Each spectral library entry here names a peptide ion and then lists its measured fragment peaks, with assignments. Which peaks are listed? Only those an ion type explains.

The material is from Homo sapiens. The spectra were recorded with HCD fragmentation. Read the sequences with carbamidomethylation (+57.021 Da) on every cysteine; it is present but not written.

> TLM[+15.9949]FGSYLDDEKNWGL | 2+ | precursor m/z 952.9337
[
120.080 50 = imm F
136.075 56 = imm Y
159.091 78 = imm W
187.143 85 = a2
197.128 22 = b2-18
215.138 47 = b2
245.075 23 = int(DE)
267.115 44 = int(M[+15.9949]F-28)
273.133 22 = int(NW-28)
295.110 40 = int(M[+15.9949]F)
301.128 27 = int(NW)
362.172 100 = b3
375.200 62 = y3
489.245 22 = y4
509.241 28 = b4
548.253 25 = b5-18
617.340 48 = y5
746.377 67 = y6
798.343 38 = b7-18
816.356 33 = b7
836.869 31 = y14-18^2
845.873 85 = y14^2
849.876 38 = b14-18^2
858.880 76 = b14^2
861.413 49 = y7
887.392 43 = b15^2
911.433 24 = b8-18
943.933 53 = precursor-18^2
944.429 72 = precursor-17^2
976.433 86 = y8
1089.515 93 = y9
1252.582 53 = y10
1339.601 36 = y11
1340.604 40 = y11 13C
1396.636 72 = y12
1530.668 25 = b13
1543.696 59 = y13
]
ID confidence: secure

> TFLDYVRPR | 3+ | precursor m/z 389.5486
[
86.097 69 = imm L/I
112.087 4 = imm R-17
120.081 70 = imm F
136.076 14 = imm Y
175.119 12 = y1
201.124 5 = int(LD-28)
221.128 81 = a2
229.118 5 = int(LD)
249.123 8 = b2
272.171 8 = y2
337.192 3 = y5-17^2
345.706 56 = y5^2
394.705 3 = y6-17^2
403.219 22 = y6^2
411.247 6 = y3-17
459.761 100 = y7^2
510.315 7 = y4-17
533.295 32 = y8^2
673.378 7 = y5-17
690.405 3 = y5
788.404 9 = y6-17
805.431 3 = y6
]
ID confidence: secure

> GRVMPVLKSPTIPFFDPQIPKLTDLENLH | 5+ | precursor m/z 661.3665
[
245.129 29 = int(PF)
268.129 8 = int(SPT-18)
269.160 7 = y2
286.139 6 = int(SPT)
339.203 24 = int(PQI)
341.145 8 = int(DPQ)
383.204 7 = y3
444.239 29 = b4
454.227 6 = int(DPQI)
484.791 10 = b9^2
488.214 6 = int(FDPQ)
506.618 28 = y13^3
507.224 48 = int(PFFD)
574.835 36 = b11-18^2
583.841 41 = b11^2
590.323 23 = y10^2
625.334 16 = y5
631.378 42 = b12-18^2
640.381 100 = b12^2
646.868 11 = y11^2
675.355 36 = y17^3
725.453 10 = a7
732.338 11 = int(PFFDPQ)
740.353 8 = y6
753.446 66 = b7
759.421 89 = y13^2
762.444 19 = b14^2
816.935 18 = y14^2
841.406 15 = y7
881.541 26 = b8
890.469 39 = y15^2
893.496 17 = b16^2
954.487 11 = y8
964.003 19 = y16^2
968.572 11 = b9
1012.529 24 = y17^2
1162.617 6 = y10-17
1179.640 78 = y10
1279.763 9 = b12
1517.839 8 = y13
]
ID confidence: secure

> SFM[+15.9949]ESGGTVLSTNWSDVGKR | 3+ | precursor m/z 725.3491
[
159.092 50 = imm W
173.128 50 = int(TV-28)
175.119 23 = y1
185.165 16 = int(VL-28)
201.123 37 = int(TV)
207.113 100 = a2
213.159 11 = int(VL)
235.107 30 = b2
277.085 28 = int(M[+15.9949]E)
382.142 21 = b3
459.305 16 = y4
511.187 10 = b4
574.334 12 = y5
575.279 14 = y10^2
631.831 14 = y11^2
647.309 22 = y18^3
661.366 35 = y6
704.010 14 = precursor-64^3
760.397 13 = y14^2
788.906 41 = y15^2
832.422 67 = y16^2
847.443 19 = y7
887.935 15 = y17-18^2
896.945 53 = y17^2
938.470 14 = y18-64^2
961.478 28 = y8
970.465 47 = y18^2
1062.536 22 = y9
1149.568 44 = y10
1262.656 26 = y11
]
ID confidence: secure

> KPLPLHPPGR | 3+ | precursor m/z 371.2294
[
110.072 43 = imm H
175.119 8 = y1
183.149 28 = int(PL-28)
211.144 15 = int(PL)
213.627 28 = y4^2
251.150 1 = int(LH)
282.156 23 = y5^2
308.197 4 = int(PLP)
312.167 4 = y3-17
321.229 4 = b3-18
328.531 1 = y9^3
329.193 32 = y3
338.698 3 = y6^2
339.240 5 = b3
343.725 1 = b6^2
348.203 13 = int(PLH)
365.555 6 = precursor-17^3
387.225 47 = y7^2
408.235 7 = y4-18
409.220 8 = y4-17
421.280 3 = int(PLPL)
426.246 100 = y4
436.292 3 = b4
443.766 12 = y8^2
492.295 8 = y9^2
521.381 3 = a5
531.361 1 = b5-18
532.353 6 = b5-17
549.376 17 = b5
558.340 4 = int(PLPLH)
563.306 17 = y5
669.410 1 = b6-17
686.440 6 = b6
773.443 40 = y7
]
ID confidence: secure

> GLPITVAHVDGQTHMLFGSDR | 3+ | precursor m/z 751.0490
[
171.113 6 = b2
175.119 17 = y1
183.149 36 = int(LP-28)
197.128 3 = int(IT-18)
201.123 4 = int(TV)
209.104 7 = int(AH)
209.140 5 = int(HV-28)
211.144 15 = int(LP)
215.139 3 = int(IT)
237.134 4 = int(HV)
268.165 14 = b3
294.181 15 = int(PIT-18)
308.170 7 = int(VAH)
312.191 15 = int(PIT)
352.161 3 = int(HVD)
409.219 5 = int(TVAH)
411.260 6 = int(PITV)
423.196 6 = int(AHVD)
434.199 16 = y4
454.302 4 = a5
464.287 3 = b5-18
481.731 8 = y8^2
482.299 7 = b5
532.258 4 = y9^2
563.355 4 = b6-18
581.268 23 = y5
619.360 6 = int(PITVAH)
682.303 8 = y12^2
694.347 100 = y6
731.839 9 = y13^2
732.341 10 = y13^2 13C
800.369 37 = y14^2
825.390 28 = y7
835.887 33 = y15^2
885.422 16 = y16^2
935.945 31 = y17^2
962.452 11 = y8
992.479 12 = y18^2
1041.014 18 = y19^2
1063.495 7 = y9
1248.578 13 = y11
1363.602 20 = y12
1462.668 9 = y13
]
ID confidence: secure